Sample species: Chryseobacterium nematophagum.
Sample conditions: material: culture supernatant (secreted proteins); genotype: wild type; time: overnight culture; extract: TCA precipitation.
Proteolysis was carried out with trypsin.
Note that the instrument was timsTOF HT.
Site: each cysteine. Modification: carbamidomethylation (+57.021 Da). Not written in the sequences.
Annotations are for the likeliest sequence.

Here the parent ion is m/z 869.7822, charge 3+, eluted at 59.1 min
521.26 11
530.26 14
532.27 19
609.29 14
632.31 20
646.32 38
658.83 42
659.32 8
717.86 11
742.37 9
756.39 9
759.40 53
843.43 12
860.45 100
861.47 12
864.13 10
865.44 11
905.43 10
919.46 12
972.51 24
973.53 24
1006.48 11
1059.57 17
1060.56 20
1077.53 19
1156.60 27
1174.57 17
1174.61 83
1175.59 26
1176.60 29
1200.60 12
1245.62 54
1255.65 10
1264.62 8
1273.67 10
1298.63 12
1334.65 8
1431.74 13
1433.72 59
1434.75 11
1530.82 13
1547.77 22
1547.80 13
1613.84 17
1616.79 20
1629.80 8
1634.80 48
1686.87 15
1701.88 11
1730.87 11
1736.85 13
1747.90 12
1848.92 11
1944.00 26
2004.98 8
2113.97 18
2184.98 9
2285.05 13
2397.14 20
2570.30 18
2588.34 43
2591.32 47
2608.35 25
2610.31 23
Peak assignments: y4 (532.27); y5 (646.32); y6 (759.40); y7 (860.45); y8 (973.53); y9 (1060.56); y10 (1174.61); y11 (1273.67); y13 (1431.74); y14 (1530.82); b8 (919.46); b9 (1006.48); b10 (1077.53); b11 (1176.60); b12²⁺ (632.31); b13 (1334.65); b14 (1433.72); b15 (1547.77); b16 (1634.80); b17 (1747.90); b18 (1848.92); y6-NH3 (742.37); y7-NH3 (843.43); y10-H2O (1156.60); y11-H2O (1255.65); b10-H2O²⁺ (530.26); b12-H2O (1245.62); b13-H2O²⁺ (658.83); b13-NH3²⁺ (659.32); b16-H2O (1616.79); b17-NH3 (1730.87); b17-H2O²⁺ (865.44); b19-H2O (1944.00); b19-H2O²⁺ (972.51)
Sequence: KSSDTTWLSAVSAVNSLTLNDLER (confidence 99%)
Modified residues: none | Precursor mass error: +2.3 ppm | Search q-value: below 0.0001 | From protein: T9SS C-terminal target domain-containing protein (D1632_17435, A0A3M7L7U5) | Position in protein: 677-700 | Measured neutral mass: 2606.325 Da